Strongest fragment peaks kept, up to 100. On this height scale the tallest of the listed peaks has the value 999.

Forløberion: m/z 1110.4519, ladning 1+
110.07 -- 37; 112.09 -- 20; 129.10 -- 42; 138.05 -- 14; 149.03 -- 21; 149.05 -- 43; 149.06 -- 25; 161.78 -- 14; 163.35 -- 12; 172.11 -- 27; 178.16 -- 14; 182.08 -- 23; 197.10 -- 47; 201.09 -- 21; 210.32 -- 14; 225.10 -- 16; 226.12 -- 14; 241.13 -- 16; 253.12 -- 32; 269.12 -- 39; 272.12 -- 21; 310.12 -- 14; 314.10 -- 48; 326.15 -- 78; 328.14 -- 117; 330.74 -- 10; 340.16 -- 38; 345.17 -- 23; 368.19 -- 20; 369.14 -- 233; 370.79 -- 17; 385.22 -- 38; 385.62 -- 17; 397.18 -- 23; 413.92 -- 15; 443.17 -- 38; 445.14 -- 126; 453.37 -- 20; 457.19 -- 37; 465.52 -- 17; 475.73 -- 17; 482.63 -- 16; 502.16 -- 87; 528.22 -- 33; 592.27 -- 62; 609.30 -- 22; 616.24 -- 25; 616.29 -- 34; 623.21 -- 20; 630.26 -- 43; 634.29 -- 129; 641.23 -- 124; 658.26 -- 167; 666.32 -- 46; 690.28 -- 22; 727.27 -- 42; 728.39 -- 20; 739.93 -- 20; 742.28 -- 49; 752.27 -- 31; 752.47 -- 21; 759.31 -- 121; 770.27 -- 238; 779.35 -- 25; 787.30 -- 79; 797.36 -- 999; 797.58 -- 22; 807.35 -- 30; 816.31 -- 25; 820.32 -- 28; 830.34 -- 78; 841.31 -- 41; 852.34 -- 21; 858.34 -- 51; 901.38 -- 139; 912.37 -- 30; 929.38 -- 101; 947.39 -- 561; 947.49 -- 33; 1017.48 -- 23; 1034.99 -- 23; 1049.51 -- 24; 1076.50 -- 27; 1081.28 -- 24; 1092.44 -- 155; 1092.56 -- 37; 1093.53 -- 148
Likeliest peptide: (-17.03)-QSDMGREAAY - 99%
Modified residues: cyclisation to pyroglutamate on the N-terminus | Molecular formula: C45H67N13O18S | Matched intensity: 52% | Bonds covered: 7 of 9 | From protein: Transmembrane protein 160 (TMEM160, Q9NX00) | Protein positions: 91-100 | Taxon: Homo sapiens | Precursor neutral mass: 1109.445 Da | Order not fixed by the main ion series: Q1-D3
Interpreted peaks: 182.08 (y1) | 253.12 (y2) | 609.30 (y5) | 666.32 (y6) | 797.36 (y7) | 314.10 (b3) | 445.14 (b4) | 502.16 (b5) | 658.26 (b6) | 787.30 (b7) | 858.34 (b8) | 929.38 (b9) | 592.27 (y5-NH3) | 779.35 (y7-H2O) | 641.23 (b6-NH3) | 770.27 (b7-NH3) | 841.31 (b8-NH3) | 630.26 (a6) | 759.31 (a7) | 830.34 (a8) | 901.38 (a9) | 1092.44 (p-H2O) | 201.09 (int(EA)) | 272.12 (int(EAA)) | 345.17 (int(MGR)) | 112.09 (R-NH3 immonium)

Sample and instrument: Sample species: Homo sapiens. Sample details: strain: C8166; material: T cell line cells; treatment: uninfected; extract: HLA class I-bound peptides (W6/32 immunoprecipitation). There was no protease digestion in this experiment. Data acquired on Orbitrap Fusion Lumos.